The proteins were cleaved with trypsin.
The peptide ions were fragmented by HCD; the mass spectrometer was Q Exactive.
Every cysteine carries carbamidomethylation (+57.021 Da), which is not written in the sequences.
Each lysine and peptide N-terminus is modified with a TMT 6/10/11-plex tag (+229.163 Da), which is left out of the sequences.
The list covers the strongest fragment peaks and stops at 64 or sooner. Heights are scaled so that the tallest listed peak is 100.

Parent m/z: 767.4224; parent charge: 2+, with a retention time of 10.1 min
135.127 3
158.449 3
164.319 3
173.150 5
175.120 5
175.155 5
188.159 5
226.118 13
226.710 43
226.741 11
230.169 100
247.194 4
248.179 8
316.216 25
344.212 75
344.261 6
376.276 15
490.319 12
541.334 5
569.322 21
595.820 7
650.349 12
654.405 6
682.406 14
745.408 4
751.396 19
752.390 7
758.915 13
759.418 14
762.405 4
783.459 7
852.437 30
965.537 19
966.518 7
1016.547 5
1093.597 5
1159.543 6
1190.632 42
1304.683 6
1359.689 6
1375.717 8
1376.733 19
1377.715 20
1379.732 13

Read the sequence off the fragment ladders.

The precursor at m/z 767.4224, charge 2+, has a neutral mass of 1532.830 Da.

y series, read from the C-terminus, beginning at water plus a proton (19.018):
y1 376.276: +357.258 = K(+229.16)
y2 490.319: +114.043 = N
y3 650.349: +160.030 = C(+57.02)
y4 751.396: +101.047 = T
y5 852.437: +101.041 = T
y6 965.537: +113.100 = L/I
y7 1093.597: +128.060 = Q
y8 1190.632: +97.035 = P
Between the last y ion and the whole peptide (MH+): 343.21 = N with the terminal +229.16

b series | from N-terminus | start H+ (1.007):
b1 344.212: +343.205 = N with the terminal +229.16
b3 569.322: +225.110 = a gap that fits P + Q (order open)
b4 682.406: +113.084 = L/I
b5 783.459: +101.053 = T

The peptide assignment is NPQLTTCNK, for which the calculated mass is 1532.839 Da. The mass differences alone cannot distinguish L from I.

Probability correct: 0.99
Labelled peaks:
226.118	int. PQ
230.169	whole tag
316.216	a1+
344.212	b1+
376.276	y1+
490.319	y2+
541.334	a3+
569.322	b3+
595.820	y8++
650.349	y3+
654.405	a4+
682.406	b4+
751.396	y4+
752.390	y4+ 13C
758.915	precursor-NH3++
759.418	precursor-NH3++ 13C
783.459	b5+
852.437	y5+
965.537	y6+
1093.597	y7+
1190.632	y8+